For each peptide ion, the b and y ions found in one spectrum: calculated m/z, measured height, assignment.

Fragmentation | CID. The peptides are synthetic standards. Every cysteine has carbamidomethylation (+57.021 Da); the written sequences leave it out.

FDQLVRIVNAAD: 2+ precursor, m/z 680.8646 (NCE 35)
205.082 : 20 y2 | 263.103 : 10 b2 | 276.119 : 40 y3 | 390.162 : 180 y4 | 391.161 : 60 b3 |
486.287 : 20 b8++ | 489.230 : 70 y5 | 504.245 : 50 b4 | 543.309 : 70 b9++ | 549.817 : 50 y10++ |
578.827 : 629 b10++ | 602.314 : 60 y6 | 603.314 : 120 b5 | 614.346 : 999 b11++ | 758.416 : 210 y7 |
759.415 : 190 b6 | 857.484 : 120 y8 | 872.499 : 170 b7 | 970.568 : 70 y9 | 971.567 : 759 b8 |
1085.610 : 190 b9 | 1098.627 : 20 y10 | 1156.647 : 100 b10

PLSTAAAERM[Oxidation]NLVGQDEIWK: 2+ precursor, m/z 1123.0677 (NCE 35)
333.192 : 160 y2 | 446.276 : 150 y3 | 470.261 : 20 b5 | 541.298 : 90 b6 | 575.319 : 460 y4 |
579.782 : 30 b11++ | 601.314 : 20 y10++ | 636.324 : 70 b12++ | 674.832 : 30 y11++ | 685.858 : 90 b13++ |
690.346 : 220 y5 | 741.378 : 110 b8 | 752.882 : 30 y12++ | 778.398 : 30 b15++ | 817.404 : 50 y13++ |
818.404 : 100 y6 | 835.912 : 160 b16++ | 852.922 : 70 y14++ | 875.426 : 839 y7 | 888.441 : 120 y15++ |
897.479 : 210 b9 | 900.433 : 210 b17++ | 923.959 : 120 y16++ | 956.975 : 340 b18++ | 974.494 : 480 y8 |
1017.999 : 420 y18++ | 1044.514 : 140 b10 | 1050.015 : 400 b19++ | 1074.541 : 509 y19++ | 1087.578 : 290 y9 |
1158.557 : 180 b11 | 1201.621 : 100 y10 | 1271.641 : 430 b12 | 1348.657 : 90 y11 | 1370.710 : 999 b13 |
1427.731 : 140 b14 | 1504.758 : 280 y12 | 1555.790 : 200 b15 | 1633.800 : 60 y13 | 1670.817 : 659 b16 |
1704.837 : 60 y14 | 1775.875 : 60 y15 | 1799.859 : 190 b17 | 1846.912 : 30 y16 | 1912.943 : 480 b18

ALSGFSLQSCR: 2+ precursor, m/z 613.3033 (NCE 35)
185.128 : 37 b2 | 272.160 : 50 b3 | 329.182 : 12 b4 | 335.150 : 125 y2 | 422.182 : 537 y3 |
449.216 : 62 y7++ | 476.250 : 225 b5 | 477.727 : 87 y8++ | 521.243 : 999 y9++ | 550.240 : 450 y4 |
563.282 : 125 b6 | 577.785 : 62 y10++ | 663.324 : 275 y5 | 676.366 : 137 b7 | 750.356 : 699 y6 |
804.425 : 250 b8 | 891.457 : 75 b9 | 897.425 : 162 y7 | 954.446 : 225 y8 | 1041.478 : 337 y9 |
1051.488 : 37 b10

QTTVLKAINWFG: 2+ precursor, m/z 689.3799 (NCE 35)
223.108 : 152 y2 | 230.114 : 68 b2 | 331.161 : 17 b3 | 409.187 : 169 y3 | 428.269 : 68 b8++ |
430.230 : 102 b4 | 485.290 : 51 b9++ | 523.230 : 542 y4 | 524.303 : 186 y9++ | 543.314 : 237 b5 |
574.827 : 34 y10++ | 578.330 : 525 b10++ | 625.351 : 186 y11++ | 636.314 : 152 y5 | 651.864 : 999 b11++ |
671.409 : 677 b6 | 707.351 : 102 y6 | 742.446 : 85 b7 | 835.446 : 322 y7 | 855.530 : 898 b8 |
948.530 : 339 y8 | 969.573 : 237 b9 | 1047.599 : 102 y9 | 1148.646 : 203 y10 | 1155.652 : 271 b10

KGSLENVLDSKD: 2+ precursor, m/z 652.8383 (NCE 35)
262.140 : 40 y2 | 349.172 : 370 y3 | 386.240 : 20 b4 | 464.199 : 100 y4 | 515.282 : 70 b5 |
577.283 : 170 y5 | 586.320 : 60 b11++ | 629.325 : 40 b6 | 676.351 : 30 y6 | 728.394 : 220 b7 |
790.394 : 80 y7 | 841.478 : 350 b8 | 919.437 : 40 y8 | 956.505 : 999 b9 | 1032.521 : 10 y9 |
1043.537 : 360 b10 | 1119.553 : 30 y10 | 1176.574 : 150 y11

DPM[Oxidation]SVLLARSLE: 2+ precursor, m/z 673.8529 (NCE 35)
261.145 : 40 y2 | 344.703 : 10 y6++ | 348.177 : 90 y3 | 360.122 : 50 b3 | 401.245 : 10 y7++ |
447.154 : 90 b4 | 450.779 : 10 y8++ | 494.295 : 40 y9++ | 500.268 : 190 b9++ | 504.278 : 539 y4 |
543.784 : 430 b10++ | 546.223 : 270 b5 | 567.813 : 90 y10++ | 575.315 : 619 y5 | 600.326 : 819 b11++ |
616.339 : 410 y11++ | 659.307 : 280 b6 | 688.399 : 430 y6 | 772.391 : 500 b7 | 801.483 : 999 y7 |
843.428 : 500 b8 | 900.551 : 120 y8 | 987.583 : 170 y9 | 999.529 : 400 b9 | 1086.561 : 300 b10 |
1134.619 : 30 y10 | 1199.645 : 170 b11

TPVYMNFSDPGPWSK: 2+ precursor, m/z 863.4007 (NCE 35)
298.176 : 30 b3 | 461.239 : 40 b4 | 517.277 : 30 y4 | 574.298 : 60 y5 | 592.280 : 50 b5 |
671.351 : 999 y6 | 706.323 : 40 b6 | 714.816 : 20 y12++ | 764.350 : 30 y13++ | 786.378 : 80 y7 |
812.877 : 60 y14++ | 853.391 : 60 b7 | 873.410 : 100 y8 | 940.423 : 20 b8 | 1020.479 : 120 y9 |
1055.450 : 679 b9 | 1134.521 : 190 y10 | 1209.525 : 20 b11 | 1265.562 : 170 y11 | 1428.625 : 160 y12 |
1492.657 : 30 b13 | 1527.694 : 20 y13 | 1579.689 : 20 b14

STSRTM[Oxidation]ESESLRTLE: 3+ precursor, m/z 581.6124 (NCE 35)
261.145 : 10 y2 | 359.708 : 20 y6++ | 362.192 : 20 y3 | 405.177 : 20 b7++ | 424.230 : 10 y7++ |
432.220 : 10 b4 | 448.693 : 50 b8++ | 467.746 : 40 y8++ | 513.214 : 180 b9++ | 518.293 : 120 y4 |
532.267 : 100 y9++ | 533.268 : 130 b5 | 556.730 : 70 b10++ | 613.272 : 30 b11++ | 631.377 : 70 y5 |
656.308 : 10 y11++ | 680.303 : 20 b6 | 691.322 : 140 b12++ | 718.409 : 160 y6 | 734.359 : 30 y12++ |
741.846 : 140 b13++ | 777.875 : 150 y13++ | 798.388 : 999 b14++ | 809.346 : 30 b7 | 847.452 : 60 y7 |
934.484 : 10 y8

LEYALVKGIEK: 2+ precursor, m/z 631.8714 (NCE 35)
243.134 : 150 b2 | 276.155 : 30 y2 | 393.758 : 30 y7++ | 406.197 : 90 b3 | 429.276 : 20 y8++ |
446.261 : 220 y4 | 477.234 : 90 b4 | 510.808 : 999 y9++ | 574.356 : 230 y5 | 575.329 : 230 y10++ |
590.318 : 80 b5 | 673.424 : 290 y6 | 689.387 : 110 b6 | 786.508 : 300 y7 | 817.482 : 30 b7 |
857.545 : 260 y8 | 874.503 : 60 b8 | 987.587 : 80 b9 | 1020.609 : 350 y9 | 1116.630 : 90 b10 |
1149.651 : 20 y10